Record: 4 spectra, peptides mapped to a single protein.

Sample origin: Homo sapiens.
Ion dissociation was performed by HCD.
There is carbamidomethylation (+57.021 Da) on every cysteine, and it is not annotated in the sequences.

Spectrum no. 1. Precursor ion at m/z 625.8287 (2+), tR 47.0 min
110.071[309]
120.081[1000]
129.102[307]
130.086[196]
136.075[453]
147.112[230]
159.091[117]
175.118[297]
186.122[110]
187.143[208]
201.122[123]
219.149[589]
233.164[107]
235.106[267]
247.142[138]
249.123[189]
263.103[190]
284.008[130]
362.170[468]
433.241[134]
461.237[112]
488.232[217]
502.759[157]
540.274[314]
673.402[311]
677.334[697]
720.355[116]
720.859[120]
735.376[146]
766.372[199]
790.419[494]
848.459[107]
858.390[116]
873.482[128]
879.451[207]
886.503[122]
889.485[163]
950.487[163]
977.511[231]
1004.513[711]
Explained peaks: 175.118 = y1 | 540.274 = y4 | 677.334 = y5 | 790.419 = y6 | 889.485 = y7 | 1004.513 = y8 | 502.759 = y8^2+ | 247.142 = b2 | 362.170 = b3 | 461.237 = b4 | 219.149 = a2 | 433.241 = a4 | 110.071 = imm. H | 120.081 = imm. F | 136.075 = imm. Y
Ranked matches:
1) FVDVLHTYTR: 0.99

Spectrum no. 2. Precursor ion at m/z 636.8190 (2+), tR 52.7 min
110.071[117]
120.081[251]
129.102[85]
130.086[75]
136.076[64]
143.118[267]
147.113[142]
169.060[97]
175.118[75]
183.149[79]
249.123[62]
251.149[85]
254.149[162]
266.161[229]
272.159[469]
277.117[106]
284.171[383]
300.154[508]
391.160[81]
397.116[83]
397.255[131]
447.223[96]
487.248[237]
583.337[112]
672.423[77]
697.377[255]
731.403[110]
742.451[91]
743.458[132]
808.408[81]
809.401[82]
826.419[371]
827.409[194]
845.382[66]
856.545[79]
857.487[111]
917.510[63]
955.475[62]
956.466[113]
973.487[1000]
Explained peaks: 147.113 = y1 | 284.171 = y2 | 397.255 = y3 | 583.337 = y4 | 697.377 = y5 | 826.419 = y6 | 973.487 = y7 | 487.248 = y7^2+ | 300.154 = b3 | 447.223 = b4 | 129.102 = y1-H2O | 130.086 = y1-NH3 | 266.161 = y2-H2O | 808.408 = y6-H2O | 955.475 = y7-H2O | 956.466 = y7-NH3 | 169.060 = b2-H2O | 272.159 = a3 | 249.123 = int FE-CO | 251.149 = int LH | 277.117 = int FE | 391.160 = int FEN | 110.071 = imm. H | 120.081 = imm. F
Ranked matches:
1) [+42.0106]-SGIFENWLHK: 0.99

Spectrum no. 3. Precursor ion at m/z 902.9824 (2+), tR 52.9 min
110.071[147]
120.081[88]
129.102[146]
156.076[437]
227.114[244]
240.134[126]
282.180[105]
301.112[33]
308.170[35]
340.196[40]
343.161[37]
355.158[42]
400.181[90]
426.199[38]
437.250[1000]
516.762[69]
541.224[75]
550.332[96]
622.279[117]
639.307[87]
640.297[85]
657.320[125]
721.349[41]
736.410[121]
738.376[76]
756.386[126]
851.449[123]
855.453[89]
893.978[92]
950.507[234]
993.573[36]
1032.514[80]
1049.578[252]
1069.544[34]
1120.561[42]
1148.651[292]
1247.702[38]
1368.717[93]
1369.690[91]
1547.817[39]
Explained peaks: 156.076 = y1 | 227.114 = y2 | 340.196 = y3 | 437.250 = y4 | 550.332 = y5 | 736.410 = y6 | 851.449 = y7 | 950.507 = y8 | 1049.578 = y9 | 1148.651 = y10 | 1247.702 = y11 | 1547.817 = y14 | 657.320 = b6 | 756.386 = b7 | 855.453 = b8 | 1069.544 = b10 | 1368.717 = b12 | 240.134 = b2-H2O | 355.158 = b3-H2O | 426.199 = b4-H2O | 541.224 = b5-NH3 | 639.307 = b6-H2O | 640.297 = b6-NH3 | 738.376 = b7-H2O | 893.978 = parent-H2O^2+ | 282.180 = int PLA | 301.112 = int DAN | 400.181 = int DANV | 110.071 = imm. H
Ranked matches:
1) EKDANVVVVDWLPLAH: 0.99

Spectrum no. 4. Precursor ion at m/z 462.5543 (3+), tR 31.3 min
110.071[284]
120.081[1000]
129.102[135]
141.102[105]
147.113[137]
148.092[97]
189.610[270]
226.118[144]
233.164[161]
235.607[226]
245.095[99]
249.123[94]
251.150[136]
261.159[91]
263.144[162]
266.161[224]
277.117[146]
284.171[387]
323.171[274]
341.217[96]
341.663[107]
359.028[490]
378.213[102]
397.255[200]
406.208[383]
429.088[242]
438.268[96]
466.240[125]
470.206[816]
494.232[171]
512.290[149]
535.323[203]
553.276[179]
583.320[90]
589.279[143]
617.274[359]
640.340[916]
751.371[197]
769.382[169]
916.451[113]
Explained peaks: 147.113 = y1 | 284.171 = y2 | 397.255 = y3 | 583.320 = y5 | 640.340 = y6 | 769.382 = y7 | 916.451 = y8 | 226.118 = b3 | 323.171 = b4 | 470.206 = b5 | 617.274 = b6 | 129.102 = y1-H2O | 266.161 = y2-H2O | 751.371 = y7-H2O | 406.208 = b5-CH4SO | 553.276 = b6-CH4SO | 141.102 = a2 | 589.279 = a6 | 245.095 = int PM[+15.9949] | 249.123 = int FE-CO | 251.150 = int IH | 277.117 = int FE | 110.071 = imm. H | 120.081 = imm. F
Ranked matches:
1) PAGPM[+15.9949]FEGADIHK: 0.99

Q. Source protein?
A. Endothelial lipase (LIPG, Q9Y5X9).

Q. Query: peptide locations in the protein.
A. SGIFENWLHK (95-104), EKDANVVVVDWLPLAH (113-128), PAGPMFEGADIHK (194-206), FVDVLHTYTR (215-224).

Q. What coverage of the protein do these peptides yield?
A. 49 of 500 amino acid residues (10%).